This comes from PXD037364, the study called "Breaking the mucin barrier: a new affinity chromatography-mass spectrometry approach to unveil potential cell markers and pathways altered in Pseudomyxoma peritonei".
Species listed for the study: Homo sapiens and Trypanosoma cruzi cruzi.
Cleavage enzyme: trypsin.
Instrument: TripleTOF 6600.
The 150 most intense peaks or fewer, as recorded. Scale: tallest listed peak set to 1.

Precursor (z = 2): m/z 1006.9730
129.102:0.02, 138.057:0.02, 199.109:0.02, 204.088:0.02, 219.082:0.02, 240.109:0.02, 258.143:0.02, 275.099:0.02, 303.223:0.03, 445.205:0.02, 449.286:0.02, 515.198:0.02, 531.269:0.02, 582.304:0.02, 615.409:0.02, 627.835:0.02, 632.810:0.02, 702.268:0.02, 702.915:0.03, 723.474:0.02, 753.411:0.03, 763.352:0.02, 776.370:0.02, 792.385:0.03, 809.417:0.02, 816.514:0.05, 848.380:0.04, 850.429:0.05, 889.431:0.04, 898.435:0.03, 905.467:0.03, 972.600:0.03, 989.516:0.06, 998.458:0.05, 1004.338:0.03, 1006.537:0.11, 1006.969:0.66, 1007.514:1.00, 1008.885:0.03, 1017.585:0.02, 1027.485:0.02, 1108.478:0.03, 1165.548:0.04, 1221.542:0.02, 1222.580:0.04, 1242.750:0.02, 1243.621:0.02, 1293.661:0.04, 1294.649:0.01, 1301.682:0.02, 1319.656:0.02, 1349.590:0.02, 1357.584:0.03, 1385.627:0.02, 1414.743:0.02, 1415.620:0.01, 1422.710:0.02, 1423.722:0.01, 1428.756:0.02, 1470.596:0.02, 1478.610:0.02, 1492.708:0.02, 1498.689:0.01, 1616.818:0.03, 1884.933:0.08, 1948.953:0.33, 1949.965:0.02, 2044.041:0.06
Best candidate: AM(+15.99)KDEEKMELQEM(+15.99)QLK - low or AM(+15.99)KDEEKMEIQEM(+15.99)QLK - low
Measured neutral mass: 2011.931 Da
Fragment ions (first sequence): 129.102 = y1-H2O, 219.082 = b2, 702.268 = b6-H2O, 776.370 = y12++, 792.385 = y6, 848.380 = b7, 889.431 = y14-NH3++, 905.467 = y7, 998.458 = precursor-NH3++, 1006.969 = precursor++, 1108.478 = b9, 1165.548 = y9, 1221.542 = b10, 1293.661 = y10, 1349.590 = b11, 1422.710 = y11, 1423.722 = y11 13C